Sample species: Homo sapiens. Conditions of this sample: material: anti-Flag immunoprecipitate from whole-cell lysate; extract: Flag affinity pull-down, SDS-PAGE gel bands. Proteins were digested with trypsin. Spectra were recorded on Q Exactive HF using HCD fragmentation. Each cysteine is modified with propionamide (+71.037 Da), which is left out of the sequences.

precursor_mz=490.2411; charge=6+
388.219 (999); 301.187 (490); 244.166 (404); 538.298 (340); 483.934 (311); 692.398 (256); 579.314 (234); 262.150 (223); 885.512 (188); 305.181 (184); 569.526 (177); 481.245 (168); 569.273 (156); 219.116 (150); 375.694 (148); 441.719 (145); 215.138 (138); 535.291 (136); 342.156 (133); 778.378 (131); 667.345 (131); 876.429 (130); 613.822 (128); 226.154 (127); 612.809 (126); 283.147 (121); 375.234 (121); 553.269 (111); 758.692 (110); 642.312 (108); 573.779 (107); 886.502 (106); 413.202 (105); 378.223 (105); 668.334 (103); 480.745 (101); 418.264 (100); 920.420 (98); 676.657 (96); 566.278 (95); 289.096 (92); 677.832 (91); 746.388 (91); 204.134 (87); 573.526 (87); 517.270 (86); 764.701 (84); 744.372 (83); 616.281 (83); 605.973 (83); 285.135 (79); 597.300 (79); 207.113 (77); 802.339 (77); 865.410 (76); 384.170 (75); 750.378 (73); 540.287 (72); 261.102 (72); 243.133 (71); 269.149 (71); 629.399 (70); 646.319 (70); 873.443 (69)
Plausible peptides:
* M(ox)VHFLTHYADKIESVHFSDQFSGPK | 0.90
Elemental formula: C134H194N34O39S | Monoisotopic mass: 2935.3963 Da | Precursor mass error: +2.3 ppm | Matched intensity: 35% | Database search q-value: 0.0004 | Source protein: PAT complex subunit CCDC47 (CCDC47, Q96A33) | Residues: 317-341 | Residues whose order the peaks leave open: M1-H3, F4-H7, Y8-D10, K11-H16, P24-K25
Peak labels:
388.219	y4
301.187	y3
244.166	y2
219.116	a2
441.719	b7(2+)
535.291	y5
778.378	y7
226.154	y2-H2O
758.692	b19(3+)
642.312	b16(3+)
517.270	y5-H2O
616.281	b10(2+)
865.410	y8
384.170	b3
646.319	y6-NH3